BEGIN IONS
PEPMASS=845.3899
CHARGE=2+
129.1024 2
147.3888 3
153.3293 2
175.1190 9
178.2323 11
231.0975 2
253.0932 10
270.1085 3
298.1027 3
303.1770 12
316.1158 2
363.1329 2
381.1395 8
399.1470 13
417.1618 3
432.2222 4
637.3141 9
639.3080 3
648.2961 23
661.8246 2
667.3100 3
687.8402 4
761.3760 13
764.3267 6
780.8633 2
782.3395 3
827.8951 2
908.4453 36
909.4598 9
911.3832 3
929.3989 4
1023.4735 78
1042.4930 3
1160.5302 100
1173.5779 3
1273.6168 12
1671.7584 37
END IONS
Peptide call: EGETLHDFISEEQR (confidence 0.99)
Modifications: none
Chemical formula: C71H108N20O28
Monoisotopic mass: 1688.7642 Da
Precursor mass error: +0.6 ppm
Share of listed intensity explained: 81%
Bonds covered: 11 of 13
Source protein: 97 kDa heat shock protein isoform X1 (LOC113508321, A0A7E5X348)
Position in protein: 646-659
Precursor neutral mass: 1688.765 Da
Order taken from the database: G2-E3, S10-E11
Fragment matches:
175.1190 y1
303.1770 y2
432.2222 y3
648.2961 y5
761.3760 y6
908.4453 y7
1023.4735 y8
1160.5302 y9
1273.6168 y10
637.3141 y10 2+
687.8402 y11 2+
780.8633 y13 2+
316.1158 b3
417.1618 b4
667.3100 b6
782.3395 b7
929.3989 b8
1042.4930 b9
298.1027 b3-H2O
399.1470 b4-H2O
764.3267 b7-H2O
911.3832 b8-H2O
639.3080 a6
231.0975 internal ET
253.0932 internal HD

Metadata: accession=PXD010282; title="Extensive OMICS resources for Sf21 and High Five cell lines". The study covers Spodoptera frugiperda and Trichoplusia ni. Experimental condition: strain: High Five; material: cells; extract: tryptic peptides, high pH reversed-phase prefractionated; method: MaxQuant Andromeda peak list, HCD FTMS. Proteins were subjected to digestion with trypsin. Fragments with a clear isotope pattern were recalculated as singly charged ions.